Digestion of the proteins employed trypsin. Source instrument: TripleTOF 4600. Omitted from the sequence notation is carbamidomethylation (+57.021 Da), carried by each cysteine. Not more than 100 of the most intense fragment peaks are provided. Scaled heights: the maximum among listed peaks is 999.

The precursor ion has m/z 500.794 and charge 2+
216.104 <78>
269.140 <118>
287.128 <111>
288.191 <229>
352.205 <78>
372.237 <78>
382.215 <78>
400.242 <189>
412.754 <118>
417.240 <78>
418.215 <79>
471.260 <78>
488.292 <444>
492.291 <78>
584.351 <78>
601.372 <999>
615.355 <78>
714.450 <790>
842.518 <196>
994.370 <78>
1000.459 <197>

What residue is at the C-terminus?
Arginine, i.e. R.

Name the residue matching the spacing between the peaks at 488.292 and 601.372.
The interval measures 113.080 and matches leucine or isoleucine (L/I), residue mass 113.084.

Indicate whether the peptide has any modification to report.
The answer is no.

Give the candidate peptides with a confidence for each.
* ASQIIAEIR (confidence 99%)

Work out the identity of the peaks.
ion	m/z
y3 +EIR	417.240
y4 +A	488.292
y5 +I	601.372
y6 +I	714.450
y7 +Q	842.518
b6	584.351
y4-NH3	471.260
y7-H2O 2+	412.754
b4-H2O	382.215
precursor-NH3 2+	492.291

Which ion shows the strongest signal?
At m/z 601.372 the ion is y5, which denotes the last 5 residues (IAEIR), charge 1+.

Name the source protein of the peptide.
Dynamin-1-like protein (dnm1l.L, A0A8J1MGP2), residues 721 to 729; the same sequence is also encoded elsewhere (other genes: 2).